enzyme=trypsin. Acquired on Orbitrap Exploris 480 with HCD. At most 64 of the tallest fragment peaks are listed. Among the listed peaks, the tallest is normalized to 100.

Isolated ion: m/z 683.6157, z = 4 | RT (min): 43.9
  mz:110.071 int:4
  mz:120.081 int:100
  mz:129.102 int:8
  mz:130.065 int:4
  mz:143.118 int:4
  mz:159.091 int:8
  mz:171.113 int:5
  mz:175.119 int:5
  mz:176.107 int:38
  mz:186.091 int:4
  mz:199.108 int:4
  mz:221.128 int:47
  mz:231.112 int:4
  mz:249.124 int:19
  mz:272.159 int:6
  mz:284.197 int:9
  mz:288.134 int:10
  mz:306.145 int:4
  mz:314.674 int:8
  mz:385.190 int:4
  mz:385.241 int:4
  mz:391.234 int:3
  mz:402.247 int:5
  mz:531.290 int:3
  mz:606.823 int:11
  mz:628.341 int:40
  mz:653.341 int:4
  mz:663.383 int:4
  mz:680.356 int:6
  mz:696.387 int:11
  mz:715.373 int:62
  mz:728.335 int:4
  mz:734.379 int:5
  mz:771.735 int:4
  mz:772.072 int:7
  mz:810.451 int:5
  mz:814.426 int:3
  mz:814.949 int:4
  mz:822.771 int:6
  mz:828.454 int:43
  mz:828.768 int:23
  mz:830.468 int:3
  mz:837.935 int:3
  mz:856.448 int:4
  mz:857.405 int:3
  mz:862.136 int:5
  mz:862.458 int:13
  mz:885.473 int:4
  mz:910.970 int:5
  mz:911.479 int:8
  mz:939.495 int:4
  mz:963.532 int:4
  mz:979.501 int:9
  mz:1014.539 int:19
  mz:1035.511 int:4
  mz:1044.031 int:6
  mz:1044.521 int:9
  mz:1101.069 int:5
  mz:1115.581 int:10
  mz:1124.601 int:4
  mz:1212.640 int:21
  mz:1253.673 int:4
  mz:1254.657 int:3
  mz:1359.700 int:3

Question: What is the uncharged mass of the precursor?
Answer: Multiplying (m/z − 1.00728) by 4 gives a neutral mass of 2730.434 Da.

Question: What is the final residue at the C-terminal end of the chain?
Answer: Arginine [R].

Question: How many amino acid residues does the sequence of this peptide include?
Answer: Residues: 23.

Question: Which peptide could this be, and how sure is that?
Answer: FTGLLIEHFEGKFPTWLSPEQVR
How sure: 0.99

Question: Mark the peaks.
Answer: y1 +R (175.119) | y3 +QV (402.247) | y4 +E (531.290) | y5 +P (628.341) | y5²⁺ (314.674) | y6 +S (715.373) | y7 +L (828.454) | y8 +W (1014.539) | y9 +T (1115.581) | y10 +P (1212.640) | y10²⁺ (606.823) | y11 +F (1359.700) | y11²⁺ (680.356) | y15²⁺ (910.970) | y16²⁺ +H (979.501) | y16³⁺ (653.341) | y17²⁺ +E (1044.031) | y19³⁺ +LI (771.735) | y22³⁺ +TGL (862.136) | b2 +FT (249.124) | b3 +G (306.145) | b19²⁺ (1101.069) | b19³⁺ (734.379) | y7-H2O (810.451) | y17-NH3²⁺ (1035.511) | b2-H2O (231.112) | b3-H2O (288.134) | a2 (221.128) | internal GL-CO (143.118) | internal GL (171.113) | internal PT (199.108) | internal TGL (272.159) | internal GLL (284.197) | internal PTW (385.190) | immonium H (110.071) | immonium F (120.081) | immonium W (159.091) | y19³⁺+i (772.072) | y15²⁺+i (911.479)